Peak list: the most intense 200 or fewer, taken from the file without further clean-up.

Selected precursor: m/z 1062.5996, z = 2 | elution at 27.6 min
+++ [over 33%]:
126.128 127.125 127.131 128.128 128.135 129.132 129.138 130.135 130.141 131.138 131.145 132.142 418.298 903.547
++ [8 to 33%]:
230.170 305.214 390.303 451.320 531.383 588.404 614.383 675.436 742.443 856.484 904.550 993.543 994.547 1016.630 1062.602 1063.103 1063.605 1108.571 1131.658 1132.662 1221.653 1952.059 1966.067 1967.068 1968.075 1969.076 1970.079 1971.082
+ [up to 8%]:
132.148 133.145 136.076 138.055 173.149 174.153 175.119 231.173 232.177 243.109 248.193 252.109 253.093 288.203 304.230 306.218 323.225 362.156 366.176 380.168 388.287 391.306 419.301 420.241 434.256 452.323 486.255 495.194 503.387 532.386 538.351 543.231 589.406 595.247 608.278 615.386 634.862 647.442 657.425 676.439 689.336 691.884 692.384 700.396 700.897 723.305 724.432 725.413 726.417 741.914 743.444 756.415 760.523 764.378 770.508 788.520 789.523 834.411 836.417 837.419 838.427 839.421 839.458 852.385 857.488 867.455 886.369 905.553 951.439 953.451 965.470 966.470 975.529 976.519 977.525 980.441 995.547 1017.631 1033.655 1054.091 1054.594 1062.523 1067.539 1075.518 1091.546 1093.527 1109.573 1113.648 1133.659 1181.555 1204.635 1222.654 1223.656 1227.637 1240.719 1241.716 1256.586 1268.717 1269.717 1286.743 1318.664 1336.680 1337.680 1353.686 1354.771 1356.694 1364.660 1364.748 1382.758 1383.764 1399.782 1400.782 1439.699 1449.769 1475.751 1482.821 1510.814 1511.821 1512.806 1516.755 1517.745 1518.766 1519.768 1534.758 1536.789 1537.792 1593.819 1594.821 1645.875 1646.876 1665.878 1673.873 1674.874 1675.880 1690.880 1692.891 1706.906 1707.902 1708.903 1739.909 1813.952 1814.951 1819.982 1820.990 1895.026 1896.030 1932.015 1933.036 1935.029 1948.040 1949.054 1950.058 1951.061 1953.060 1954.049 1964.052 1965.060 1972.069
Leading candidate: [TMTpro]-LLGSLDIDHNQYK[TMTpro]
Match confidence: high
Mods: a TMTpro tag on the N-terminus and a TMTpro tag on K13; Cleavages seen: 12 of 12; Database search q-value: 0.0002; Order not shown by the fragments: none
Peak labels: tag reporter 126.128 | tag reporter 127.125 | tag reporter 127.131 | tag reporter 128.128 | tag reporter 128.135 | tag reporter 129.132 | tag reporter 129.138 | tag reporter 130.135 | tag reporter 130.141 | tag reporter 131.138 | tag reporter 131.145 | tag reporter 132.142 | tag reporter 132.148 | tag reporter 133.145 | Imm-Y 136.076 | internal-NQ 243.109 | internal-HN 252.109 | internal-DH 253.093 | cleaved tag 305.214 | cleaved tag iso1 306.218 | internal-IDH 366.176 | internal-HNQ 380.168 | a1 390.303 | a1 iso1 391.306 | b1 418.298 | b1 iso1 419.301 | y1 451.320 | y1 iso1 452.323 | internal-DHNQ 495.194 | a2 503.387 | b2 531.383 | b2 iso1 532.386 | internal-HNQY 543.231 | b3 588.404 | b3 iso1 589.406 | y2 614.383 | y2 iso1 615.386 | b9++ 634.862 | a4 647.442 | b4-H2O 657.425 | b4 675.436 | b4 iso1 676.439 | b10++ 691.884 | b10++ iso1 692.384 | y3-H2O 724.432 | y3-NH3 725.413 | y3-NH3 iso1 726.417 | y3 742.443 | y3 iso1 743.444 | a5 760.523 | b5-H2O 770.508 | b5 788.520 | b5 iso1 789.523 | y4-NH3 839.458 | y4 856.484 | y4 iso1 857.488 | b6 903.547 | b6 iso1 904.550 | b6 iso2 905.553 | y5-NH3 976.519 | y5-NH3 iso1 977.525 | y5 993.543 | y5 iso1 994.547 | y5 iso2 995.547 | b7 1016.630 | b7 iso1 1017.631 | precursor-NH3++ 1054.091 | precursor-NH3++ iso1 1054.594 | precursor++ 1062.602 | precursor++ iso1 1063.103 | precursor++ iso2 1063.605 | y6-NH3 1091.546 | y6 1108.571 | y6 iso1 1109.573 | b8-H2O 1113.648 | b8 1131.658 | b8 iso1 1132.662 | b8 iso2 1133.659 | y7-NH3 1204.635 | y7 1221.653 | y7 iso1 1222.654 | y7 iso2 1223.656 | a9 1240.719 | a9 iso1 1241.716 | b9 1268.717 | b9 iso1 1269.717 | y8-H2O 1318.664 | y8 1336.680 | y8 iso1 1337.680 | a10 1354.771 | b10-H2O 1364.748 | b10 1382.758 | b10 iso1 1383.764 | y9 1449.769 | a11 1482.821 | b11 1510.814 | b11 iso1 1511.821 | y10-NH3 1519.768 | y10 1536.789 | y10 iso1 1537.792 | y11 1593.819 | y11 iso1 1594.821 | b12 1673.873 | b12 iso1 1674.874 | b12 iso2 1675.880 | y12 1706.906 | y12 iso1 1707.902 | y12 iso2 1708.903

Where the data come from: Sample: Mus musculus. The study asks how the cardiomyopathy-causing Actn2 p.Met228Thr missense variant affects the developing heart, using homozygous mouse embryos, which die before birth. Ventricles from wild-type and homozygous E15.5 embryos (6 per group) were compared by TMT-labelled quantitative proteomics, multiplexed in a single run. Sample conditions: strain: C57BL/6J; material: embryonic heart ventricle; time: embryonic day 15.5; multiplexed genotypes: wild type and homozygous Actn2 p.Met228Thr (6 each). Enzymatic digestion was performed using trypsin. Measurements were performed with Q Exactive HF as the instrument.